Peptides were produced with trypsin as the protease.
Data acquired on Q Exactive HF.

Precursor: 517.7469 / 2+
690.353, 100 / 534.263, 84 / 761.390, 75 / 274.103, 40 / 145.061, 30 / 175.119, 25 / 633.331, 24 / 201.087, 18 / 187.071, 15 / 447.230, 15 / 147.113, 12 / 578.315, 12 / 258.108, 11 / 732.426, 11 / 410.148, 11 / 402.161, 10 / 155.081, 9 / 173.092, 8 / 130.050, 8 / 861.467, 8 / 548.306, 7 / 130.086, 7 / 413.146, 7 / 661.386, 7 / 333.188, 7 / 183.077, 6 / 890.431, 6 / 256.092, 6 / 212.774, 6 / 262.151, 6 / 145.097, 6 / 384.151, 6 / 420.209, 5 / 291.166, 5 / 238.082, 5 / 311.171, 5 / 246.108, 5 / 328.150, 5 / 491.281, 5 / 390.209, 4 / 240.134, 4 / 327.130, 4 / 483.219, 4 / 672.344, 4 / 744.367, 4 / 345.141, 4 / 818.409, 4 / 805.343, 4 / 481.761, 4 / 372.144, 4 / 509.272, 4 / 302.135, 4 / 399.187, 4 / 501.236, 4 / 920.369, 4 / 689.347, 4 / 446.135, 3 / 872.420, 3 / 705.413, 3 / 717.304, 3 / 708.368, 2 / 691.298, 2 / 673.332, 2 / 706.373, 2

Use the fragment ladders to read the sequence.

From precursor m/z 517.7469 and charge 2+, the neutral mass comes to 1033.479 Da.

y ions: C-terminus first, starting mass water plus a proton (19.018):
y1 175.119: +156.101 = R
y2 262.151: +87.032 = S
y3 333.188: +71.037 = A
y4 447.230: +114.042 = N
y5 534.263: +87.033 = S
y6 633.331: +99.068 = V
y7 690.353: +57.022 = G
y8 761.390: +71.037 = A
y9 890.431: +129.041 = E
Difference between MH+ and the last y ion: 144.06 = a gap that may be G + S (this step gives no order)

In the b series, reading runs from the N-terminus and begins at a proton (1.007):
b2 145.061: +144.054 = a gap that may be G + S (this step gives no order)
b3 274.103: +129.042 = E
b4 345.141: +71.038 = A
b5 402.161: +57.020 = G

From these steps alone: [144.054]EAGVSNASR.

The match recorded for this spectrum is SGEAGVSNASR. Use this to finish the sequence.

Gap 144.054 -> SG (144.053)
Its calculated mass is 1033.479 Da, and the precursor gives 1033.479.

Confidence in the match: almost certain
Assignments:
175.119 y1
262.151 y2
333.188 y3
447.230 y4
534.263 y5
633.331 y6
690.353 y7
761.390 y8
890.431 y9
145.061 b2
274.103 b3
345.141 b4
402.161 b5
672.344 y7-H2O
673.332 y7-NH3
744.367 y8-NH3
872.420 y9-H2O
256.092 b3-H2O
327.130 b4-H2O
384.151 b5-H2O
483.219 b6-H2O
246.108 a3
173.092 internal EA-CO
183.077 internal EA-H2O
187.071 internal GE
201.087 internal EA
258.108 internal GEA
Probable co-eluting peptide: NEKSEEEQSSASVK, charge 3, m/z 517.91; its peaks: y1 147.113, y5 491.281, y6 578.315, y7 706.373, b6 717.304